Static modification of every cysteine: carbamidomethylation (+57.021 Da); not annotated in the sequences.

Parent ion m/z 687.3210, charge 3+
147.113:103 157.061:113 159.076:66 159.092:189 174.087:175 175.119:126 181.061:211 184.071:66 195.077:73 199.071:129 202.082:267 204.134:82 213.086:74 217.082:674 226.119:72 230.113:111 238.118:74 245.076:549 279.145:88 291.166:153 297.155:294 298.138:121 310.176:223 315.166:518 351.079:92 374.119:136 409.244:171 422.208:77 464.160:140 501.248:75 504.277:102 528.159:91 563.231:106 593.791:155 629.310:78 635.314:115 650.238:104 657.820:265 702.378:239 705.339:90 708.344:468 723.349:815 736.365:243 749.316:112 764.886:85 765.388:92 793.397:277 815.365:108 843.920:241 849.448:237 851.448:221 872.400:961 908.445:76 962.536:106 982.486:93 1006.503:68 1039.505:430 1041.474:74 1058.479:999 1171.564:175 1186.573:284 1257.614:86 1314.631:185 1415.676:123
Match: DEETGLTGAFGMKPGFMSGK
Match probability: 0.99
Modified residues: none
Molecular formula: C89H138N22O30S2
Error: +1.0 ppm
From protein: Cytosol non-specific dipeptidase (PBR_1048, D8DSW7)
Location: 144-163
Taxon: Segatella baroniae
Marked peaks:
147.113	y1
159.076	internal-TG
204.134	y2
217.082	a2
230.113	internal-TGA
245.076	b2
291.166	y3
374.119	b3
422.208	y4
593.791	y11^2
629.310	y12^2
657.820	y13^2
705.339	y7-H2O
708.344	y14^2
723.349	y7
764.886	y15^2
765.388	y15^2 13C
793.397	y16^2
843.920	y17^2
851.448	y8
908.445	y18^2
982.486	y9
1039.505	y10
1186.573	y11
1257.614	y12
1314.631	y13
1415.676	y14

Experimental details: The sample comes from Segatella baroniae B14. Sample details: strain: B14; material: cells; medium: M2-B. Digestion: trypsin. Precursors were fragmented using HCD; instrument: Q Exactive HF.